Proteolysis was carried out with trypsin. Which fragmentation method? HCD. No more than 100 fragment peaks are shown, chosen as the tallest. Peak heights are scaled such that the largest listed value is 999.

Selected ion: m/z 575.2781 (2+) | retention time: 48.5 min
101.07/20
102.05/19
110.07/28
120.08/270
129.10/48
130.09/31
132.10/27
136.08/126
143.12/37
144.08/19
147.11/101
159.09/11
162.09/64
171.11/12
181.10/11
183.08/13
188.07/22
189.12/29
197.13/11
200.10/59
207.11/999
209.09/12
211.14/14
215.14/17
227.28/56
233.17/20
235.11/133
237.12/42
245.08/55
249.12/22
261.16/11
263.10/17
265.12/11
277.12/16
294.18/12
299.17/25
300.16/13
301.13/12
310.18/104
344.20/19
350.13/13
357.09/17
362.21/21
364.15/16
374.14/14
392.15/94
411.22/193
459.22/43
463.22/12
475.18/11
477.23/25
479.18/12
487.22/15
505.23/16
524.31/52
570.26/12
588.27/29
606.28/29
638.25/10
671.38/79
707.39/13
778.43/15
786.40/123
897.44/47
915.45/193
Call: SFEDFITYK
Posterior probability: 99%
Runners-up: -
Modified residues: none
Monoisotopic mass: 1148.5390 Da
Cleavages seen: 7 of 8
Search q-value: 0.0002
Ion assignments:
147.11 y1
310.18 y2
411.22 y3
524.31 y4
671.38 y5
786.40 y6
915.45 y7
235.11 b2
364.15 b3
479.18 b4
129.10 y1-18
130.09 y1-17
897.44 y7-18
207.11 a2
197.13 internal IT-18
215.14 internal IT
233.17 internal FI-28
237.12 internal TY-28
245.08 internal ED
249.12 internal FE-28
261.16 internal FI
263.10 internal DF
265.12 internal TY
277.12 internal FE
344.20 internal FIT-18
362.21 internal FIT
374.14 internal FED-18
392.15 internal FED
477.23 internal DFIT
505.23 internal EDFI
102.05 immonium E
120.08 immonium F
136.08 immonium Y